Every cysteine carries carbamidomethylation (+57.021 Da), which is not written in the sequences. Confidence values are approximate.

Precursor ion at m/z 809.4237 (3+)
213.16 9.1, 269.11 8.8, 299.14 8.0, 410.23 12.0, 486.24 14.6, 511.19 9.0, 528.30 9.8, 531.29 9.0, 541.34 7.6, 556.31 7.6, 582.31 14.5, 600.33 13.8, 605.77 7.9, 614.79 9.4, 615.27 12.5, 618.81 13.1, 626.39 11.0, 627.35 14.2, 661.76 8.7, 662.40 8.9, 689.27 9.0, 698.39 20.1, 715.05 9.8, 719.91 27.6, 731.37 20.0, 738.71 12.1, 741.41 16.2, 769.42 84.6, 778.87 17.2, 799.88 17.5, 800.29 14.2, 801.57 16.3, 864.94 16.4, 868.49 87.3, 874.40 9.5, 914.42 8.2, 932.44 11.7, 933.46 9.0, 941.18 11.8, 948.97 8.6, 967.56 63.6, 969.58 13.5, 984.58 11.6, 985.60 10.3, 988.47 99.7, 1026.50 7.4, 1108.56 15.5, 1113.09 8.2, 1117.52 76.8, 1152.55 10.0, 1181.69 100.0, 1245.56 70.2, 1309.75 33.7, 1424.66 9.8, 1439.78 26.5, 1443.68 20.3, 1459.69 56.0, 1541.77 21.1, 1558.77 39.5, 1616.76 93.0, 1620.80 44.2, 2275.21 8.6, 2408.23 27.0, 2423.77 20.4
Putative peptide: VLSQQAAAVVK(hib)QEGGDNDLIER
Conf.: about even, 40%
Observed mass: 2425.249 Da
Marked peaks:
988.47	y9
1117.52	y10
1245.56	y11
1459.69	y12
1558.77	y13
864.94	y15++
556.31	b5
627.35	b6
698.39	b7
769.42	b8
868.49	b9
967.56	b10
1181.69	b11
1309.75	b12
719.91	b13++
948.97	b18++
914.42	y8-NH3
1541.77	y13-NH3
541.34	VVK(hib)Q internal

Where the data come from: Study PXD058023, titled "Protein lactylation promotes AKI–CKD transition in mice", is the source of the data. The sample was taken from Mus musculus. The digestion used trypsin. Spectrometer: timsTOF Pro. These are deconvoluted peaks, so an ion of higher charge, the precursor included, can appear at its 1+ m/z.